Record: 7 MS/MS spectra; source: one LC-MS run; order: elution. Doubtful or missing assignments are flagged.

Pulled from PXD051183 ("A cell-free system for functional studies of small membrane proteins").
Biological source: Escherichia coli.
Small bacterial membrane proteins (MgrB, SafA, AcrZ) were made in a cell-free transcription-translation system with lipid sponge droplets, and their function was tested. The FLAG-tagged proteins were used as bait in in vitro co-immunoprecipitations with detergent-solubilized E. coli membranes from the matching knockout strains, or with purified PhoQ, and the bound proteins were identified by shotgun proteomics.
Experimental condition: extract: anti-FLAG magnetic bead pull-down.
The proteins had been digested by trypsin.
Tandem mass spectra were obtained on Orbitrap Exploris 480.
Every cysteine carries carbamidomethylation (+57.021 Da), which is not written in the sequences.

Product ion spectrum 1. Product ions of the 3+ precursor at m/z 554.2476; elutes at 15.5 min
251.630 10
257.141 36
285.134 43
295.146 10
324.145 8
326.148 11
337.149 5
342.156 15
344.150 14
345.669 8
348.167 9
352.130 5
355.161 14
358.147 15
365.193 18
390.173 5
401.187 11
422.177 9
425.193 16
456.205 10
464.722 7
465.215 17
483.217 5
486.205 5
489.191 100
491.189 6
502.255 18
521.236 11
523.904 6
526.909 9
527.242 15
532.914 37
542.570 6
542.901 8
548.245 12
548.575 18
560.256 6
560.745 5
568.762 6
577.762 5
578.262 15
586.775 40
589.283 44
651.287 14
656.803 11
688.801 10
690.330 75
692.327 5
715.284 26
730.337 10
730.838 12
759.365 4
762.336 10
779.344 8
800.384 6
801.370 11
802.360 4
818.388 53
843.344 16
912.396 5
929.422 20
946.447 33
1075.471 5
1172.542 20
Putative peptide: HFGM[Oxidation]PEQQTSHW[Trp->Kynurenin]R
Confidence: 0.90
Close rivals: n/a
Elemental formula: C71H101N23O22S; Monoisotopic mass: 1659.7212 Da; Mass error: -0.2 ppm; Taxon: Escherichia coli
Explained peaks: 365.193: y2, 502.255: y3, 251.630: y3^2, 589.283: y4, 295.146: y4^2, 690.330: y5, 345.669: y5^2, 818.388: y6, 946.447: y7, 1172.542: y9, 586.775: y9^2, 688.801: y11^2, 762.336: y12^2, 285.134: b2, 342.156: b3, 489.191: b4, 715.284: b6, 358.147: b6^2, 843.344: b7, 422.177: b7^2, 486.205: b8^2, 348.167: y2-17, 800.384: y6-18, 801.370: y6-17, 401.187: y6-17^2, 929.422: y7-17, 464.722: y7-18^2, 465.215: y7-17^2, 578.262: y9-17^2, 651.287: y10-18^2, 656.803: y11-64^2, 730.337: y12-64^2, 324.145: b3-18, 425.193: b4-64, 779.344: b7-64, 257.141: a2, 532.914: p-64^3, 548.245: p-18^3, 548.575: p-17^3, 326.148: TSH internal, 337.149: PEQ-18 internal, 352.130: FGM[Oxidation] internal, 355.161: PEQ internal, 483.217: PEQQ internal, 730.838: y12-64^2 13C

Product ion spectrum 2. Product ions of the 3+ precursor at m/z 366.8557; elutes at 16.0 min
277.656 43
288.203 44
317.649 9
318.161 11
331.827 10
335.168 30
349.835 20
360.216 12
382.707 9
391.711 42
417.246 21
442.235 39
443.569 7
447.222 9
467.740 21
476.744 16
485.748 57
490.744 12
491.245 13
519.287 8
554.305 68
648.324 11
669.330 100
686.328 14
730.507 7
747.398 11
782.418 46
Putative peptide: GASTLDHELR
Confidence: 0.99
Close rivals: n/a
Elemental formula: C45H75N15O17; Monoisotopic mass: 1097.5465 Da; Mass error: -1.1 ppm; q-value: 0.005; Taxon: Escherichia coli
Explained peaks: 288.203: y2, 417.246: y3, 554.305: y4, 277.656: y4^2, 669.330: y5, 335.168: y5^2, 782.418: y6, 391.711: y6^2, 442.235: y7^2, 485.748: y8^2, 382.707: y6-18^2, 476.744: y8-18^2

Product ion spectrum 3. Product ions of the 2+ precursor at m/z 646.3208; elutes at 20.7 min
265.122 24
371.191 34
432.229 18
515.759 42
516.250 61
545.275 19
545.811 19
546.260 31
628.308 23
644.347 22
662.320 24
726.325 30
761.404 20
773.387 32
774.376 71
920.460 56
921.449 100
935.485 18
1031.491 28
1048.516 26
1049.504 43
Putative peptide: LEQFEVNQQR via the M+1 peak
Confidence: 0.35
Close rivals: LEQFEVNQ[Deamidated]QR (prob. 0.15); LEQFEVNQQ[Deamidated]R (prob. 0.15); LEQFEVN[Deamidated]QQR (prob. 0.15)
Explained peaks (best match): 545.275: y4, 644.347: y5, 773.387: y6, 920.460: y7, 1048.516: y8, 371.191: b3, 1031.491: y8-17, 515.759: y8-18^2, 516.250: y8-17^2

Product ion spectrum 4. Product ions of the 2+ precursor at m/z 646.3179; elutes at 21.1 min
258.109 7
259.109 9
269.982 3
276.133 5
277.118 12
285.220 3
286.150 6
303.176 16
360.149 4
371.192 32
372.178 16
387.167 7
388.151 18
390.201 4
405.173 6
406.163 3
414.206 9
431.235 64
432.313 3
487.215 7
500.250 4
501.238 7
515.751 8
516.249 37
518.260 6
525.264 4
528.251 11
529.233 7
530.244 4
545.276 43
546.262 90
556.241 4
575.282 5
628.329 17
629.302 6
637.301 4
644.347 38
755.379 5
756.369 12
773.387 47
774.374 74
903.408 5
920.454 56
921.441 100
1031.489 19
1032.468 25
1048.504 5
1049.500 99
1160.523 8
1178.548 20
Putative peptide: LEQFEVN[Deamidated]QQR
Confidence: 0.90
Close rivals: n/a
Elemental formula: C55H86N16O20; Monoisotopic mass: 1290.6204 Da; Mass error: +0.6 ppm; Taxon: Escherichia coli
Explained peaks: 303.176: y2, 431.235: y3, 546.262: y4, 774.374: y6, 921.441: y7, 1049.500: y8, 1178.548: y9, 371.192: b3, 518.260: b4, 286.150: y2-17, 414.206: y3-17, 528.251: y4-18, 529.233: y4-17, 756.369: y6-18, 1031.489: y8-18, 1032.468: y8-17, 516.249: y8-18^2, 1160.523: y9-18, 500.250: b4-18, 501.238: b4-17, 258.109: EQ internal, 259.109: FE-18 internal, 276.133: QF internal, 277.118: FE internal, 387.167: EQF-18 internal, 405.173: EQF internal

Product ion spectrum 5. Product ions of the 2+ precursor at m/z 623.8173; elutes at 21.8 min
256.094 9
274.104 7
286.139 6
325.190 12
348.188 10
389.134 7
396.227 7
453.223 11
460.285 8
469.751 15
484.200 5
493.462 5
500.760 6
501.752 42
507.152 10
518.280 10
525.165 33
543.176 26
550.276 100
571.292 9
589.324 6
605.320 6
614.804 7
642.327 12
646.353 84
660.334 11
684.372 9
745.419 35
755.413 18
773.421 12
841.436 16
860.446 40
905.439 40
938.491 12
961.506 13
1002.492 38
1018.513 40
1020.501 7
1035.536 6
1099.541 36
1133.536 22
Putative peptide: LDGTDVGETALR
Confidence: 0.99
Close rivals: n/a
Elemental formula: C51H87N15O21; Monoisotopic mass: 1245.6201 Da; Mass error: -0.0 ppm; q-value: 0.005; Taxon: Escherichia coli
Explained peaks: 460.285: y4, 589.324: y5, 646.353: y6, 745.419: y7, 860.446: y8, 961.506: y9, 1018.513: y10, 1133.536: y11, 286.139: b3, 500.760: y10-18^2, 484.200: b5-18, 614.804: p-18^2, 256.094: DGT-18 internal, 274.104: DGT internal

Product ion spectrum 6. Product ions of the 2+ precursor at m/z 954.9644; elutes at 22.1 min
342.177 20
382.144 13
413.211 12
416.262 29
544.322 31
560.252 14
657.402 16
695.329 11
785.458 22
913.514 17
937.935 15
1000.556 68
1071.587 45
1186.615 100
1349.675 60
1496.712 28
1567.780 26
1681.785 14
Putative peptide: VQNAM[Oxidation]YN[Deamidated]ASQQLQQIR
Confidence: 0.99
Close rivals: n/a
Elemental formula: C79H129N25O28S; Monoisotopic mass: 1907.9160 Da; Mass error: -0.9 ppm; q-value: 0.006; Taxon: Escherichia coli
Explained peaks: 416.262: y3, 544.322: y4, 657.402: y5, 785.458: y6, 913.514: y7, 1000.556: y8, 1071.587: y9, 1186.615: y10, 1349.675: y11, 1496.712: y12, 1567.780: y13, 1681.785: y14, 342.177: b3, 413.211: b4, 560.252: b5, 382.144: AM[Oxidation]Y internal

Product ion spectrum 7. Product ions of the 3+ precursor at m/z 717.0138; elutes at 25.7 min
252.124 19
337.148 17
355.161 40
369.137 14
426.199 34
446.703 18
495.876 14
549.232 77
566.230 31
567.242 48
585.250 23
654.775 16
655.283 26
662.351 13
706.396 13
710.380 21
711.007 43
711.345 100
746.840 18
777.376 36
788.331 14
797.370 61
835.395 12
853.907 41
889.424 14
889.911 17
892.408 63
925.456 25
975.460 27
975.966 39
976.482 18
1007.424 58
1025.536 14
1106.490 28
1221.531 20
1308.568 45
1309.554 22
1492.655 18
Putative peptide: QATAALTALSDVDN[Deamidated]DEETRK
Confidence: 0.99
Close rivals: n/a
Elemental formula: C87H145N25O38; Monoisotopic mass: 2148.0182 Da; Mass error: +0.6 ppm; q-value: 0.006; Taxon: Escherichia coli
Explained peaks: 662.351: y5, 777.376: y6, 892.408: y7, 446.703: y7^2, 1007.424: y8, 1106.490: y9, 1221.531: y10, 1308.568: y11, 654.775: y11^2, 1492.655: y13, 746.840: y13^2, 797.370: y14^2, 853.907: y15^2, 889.424: y16^2, 975.460: y18^2, 355.161: b4-17, 426.199: b5-17, 710.380: b8-18, 1025.536: b11-18, 711.007: p-18^3, 711.345: p-17^3, 975.966: y18^2 13C